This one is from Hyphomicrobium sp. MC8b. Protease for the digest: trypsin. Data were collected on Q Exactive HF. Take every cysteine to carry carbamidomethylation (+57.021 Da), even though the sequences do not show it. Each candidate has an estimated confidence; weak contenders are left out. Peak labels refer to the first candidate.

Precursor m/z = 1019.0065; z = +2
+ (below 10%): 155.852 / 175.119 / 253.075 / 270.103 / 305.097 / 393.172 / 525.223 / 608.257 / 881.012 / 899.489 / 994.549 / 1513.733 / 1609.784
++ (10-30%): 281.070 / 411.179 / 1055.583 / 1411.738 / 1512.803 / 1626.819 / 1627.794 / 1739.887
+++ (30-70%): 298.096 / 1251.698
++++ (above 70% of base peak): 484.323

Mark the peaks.
484.323 (y4), 298.096 (b2), 1251.698 (y12), 411.179 (b3), 1055.583 (y10), 1626.819 (y15), 1739.887 (y16), 1411.738 (y13), 525.223 (b4), 899.489 (y8), 1609.784 (y15-NH3), 175.119 (y1), 270.103 (a2), 608.257 (b5-H2O), 393.172 (b3-H2O)

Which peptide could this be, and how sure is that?
CHLNTCPVGVATQDPVLR (confidence 99%)

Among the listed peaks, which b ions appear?
b2, b3 and b4.

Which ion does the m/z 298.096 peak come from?
Assignment for m/z 298.096: b2, i.e. the first 2 residues (CH), charge 1+.

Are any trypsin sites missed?
No missed sites.